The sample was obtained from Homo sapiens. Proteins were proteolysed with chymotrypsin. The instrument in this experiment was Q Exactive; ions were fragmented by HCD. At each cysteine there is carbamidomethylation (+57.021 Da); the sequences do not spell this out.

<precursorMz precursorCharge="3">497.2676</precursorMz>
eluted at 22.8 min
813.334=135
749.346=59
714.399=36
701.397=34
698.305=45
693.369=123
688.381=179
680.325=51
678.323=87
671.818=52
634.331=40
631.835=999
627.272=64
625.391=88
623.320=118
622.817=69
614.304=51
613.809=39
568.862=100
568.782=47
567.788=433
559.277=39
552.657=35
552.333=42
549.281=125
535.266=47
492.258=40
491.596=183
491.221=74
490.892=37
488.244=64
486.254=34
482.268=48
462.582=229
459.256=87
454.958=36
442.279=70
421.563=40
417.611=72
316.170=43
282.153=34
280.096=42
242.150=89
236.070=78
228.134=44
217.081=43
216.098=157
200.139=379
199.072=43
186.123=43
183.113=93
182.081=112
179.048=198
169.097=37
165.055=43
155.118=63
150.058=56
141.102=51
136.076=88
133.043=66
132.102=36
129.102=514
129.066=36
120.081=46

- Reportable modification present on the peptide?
  The answer is no.

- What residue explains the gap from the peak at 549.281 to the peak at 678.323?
  The gap is 129.042, which matches glutamate (E), residue mass 129.043.

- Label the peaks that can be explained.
  y1 179.048, y2 280.096, y4 549.281, y5 678.323, y9^2 567.788, y10^2 631.835, y11^2 688.381, y11^3 459.256, b2 228.134, y9-NH3^2 559.277, y10-NH3^2 623.320, a2 200.139, precursor-NH3^3 491.596, Imm-C(cam) 133.043

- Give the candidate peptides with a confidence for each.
  1. NLKSRNVEIRTC (confident)